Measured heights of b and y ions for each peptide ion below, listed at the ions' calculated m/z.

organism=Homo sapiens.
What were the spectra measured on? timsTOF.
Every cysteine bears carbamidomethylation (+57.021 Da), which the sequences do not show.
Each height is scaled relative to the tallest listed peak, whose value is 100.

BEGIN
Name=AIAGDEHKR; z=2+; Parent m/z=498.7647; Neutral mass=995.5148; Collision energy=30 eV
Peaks
[812.401,100] <y7>
[741.364,60] <y6>
[684.342,41] <y5>
[569.315,31] <y4>
[557.257,47] <b6>
[440.273,25] <y3>
[303.214,60] <y2>
END

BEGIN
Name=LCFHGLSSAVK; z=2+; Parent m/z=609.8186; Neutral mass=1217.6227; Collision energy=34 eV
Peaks
[1072.524,5] <b10>
[973.456,23] <b9>
[945.515,58] <y9>
[902.419,31] <b8>
[798.447,11] <y8>
[728.355,20] <b6>
[661.388,100] <y7>
[615.271,15] <b5>
[604.366,49] <y6>
[558.249,51] <b4>
[491.282,28] <y5>
[421.190,30] <b3>
[274.122,42] <b2>
END

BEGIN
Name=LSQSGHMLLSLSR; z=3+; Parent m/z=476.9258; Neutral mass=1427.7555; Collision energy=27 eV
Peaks
[956.535,59] <y8>
[819.476,39] <y7>
[688.435,10] <y6>
[575.351,57] <y5>
[550.798,100] <y10++>
[462.267,71] <y4>
END

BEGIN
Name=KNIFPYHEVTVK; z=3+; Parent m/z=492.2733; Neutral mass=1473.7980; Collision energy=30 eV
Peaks
[972.515,32] <y8>
[875.462,60] <y7>
[763.414,44] <b6>
[712.399,64] <y6>
[600.350,53] <b5>
[575.340,100] <y5>
[515.261,63] <b8++>
[503.298,44] <b4>
[486.761,96] <y8++>
[446.297,31] <y4>
[438.235,69] <y7++>
[356.229,79] <b3>
[300.679,93] <b5++>
END

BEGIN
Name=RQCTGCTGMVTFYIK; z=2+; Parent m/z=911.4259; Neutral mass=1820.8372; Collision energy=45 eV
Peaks
[1151.475,51] <b10>
[1052.407,44] <b9>
[921.367,22] <b8>
[864.345,100] <b7>
[570.329,70] <y4>
[445.198,33] <b3>
END

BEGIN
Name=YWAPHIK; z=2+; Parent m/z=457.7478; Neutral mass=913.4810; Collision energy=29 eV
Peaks
[768.383,18] <b6>
[751.425,50] <y6>
[565.346,68] <y5>
[518.240,43] <b4>
[494.309,100] <y4>
[397.256,70] <y3>
[350.150,40] <b2>
END

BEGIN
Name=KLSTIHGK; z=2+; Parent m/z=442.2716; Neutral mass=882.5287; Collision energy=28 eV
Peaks
[755.441,66] <y7>
[737.430,43] <b7>
[680.409,21] <b6>
[642.357,91] <y6>
[555.325,58] <y5>
[454.277,84] <y4>
[341.193,100] <y3>
END

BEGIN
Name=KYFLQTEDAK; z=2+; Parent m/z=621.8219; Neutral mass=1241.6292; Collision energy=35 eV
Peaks
[1114.542,33] <y9>
[1025.494,87] <b8>
[951.478,26] <y8>
[804.410,84] <y7>
[680.377,100] <b5>
[563.267,13] <y5>
END

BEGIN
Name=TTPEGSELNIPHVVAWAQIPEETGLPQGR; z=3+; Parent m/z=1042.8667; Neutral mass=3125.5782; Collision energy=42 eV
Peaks
[1083.543,5] <y10>
[1042.505,100] <b10>
[1022.529,30] <b19++>
[965.987,58] <b18++>
[929.421,39] <b9>
[901.957,55] <b17++>
[857.448,35] <y8>
[791.405,44] <y14++>
[627.357,26] <y6>
[542.275,60] <y10++>
END

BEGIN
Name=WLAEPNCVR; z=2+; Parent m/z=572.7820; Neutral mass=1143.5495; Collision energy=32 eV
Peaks
[958.477,34] <y8>
[845.393,98] <y7>
[774.356,97] <y6>
[645.314,88] <y5>
[500.250,34] <b4>
[371.208,42] <b3>
[300.171,100] <b2>
END

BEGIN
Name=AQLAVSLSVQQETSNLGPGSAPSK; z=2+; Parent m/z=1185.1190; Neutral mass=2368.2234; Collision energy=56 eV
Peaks
[1669.875,30] <b16>
[1244.612,8] <y13>
[1115.569,72] <y12>
[927.489,45] <y10>
[813.446,48] <y9>
[700.362,65] <y8>
[683.409,74] <b7>
[643.341,73] <y7>
[570.325,31] <b6>
[483.293,51] <b5>
[402.235,78] <y4>
[384.224,100] <b4>
[331.198,37] <y3>
[313.187,69] <b3>
END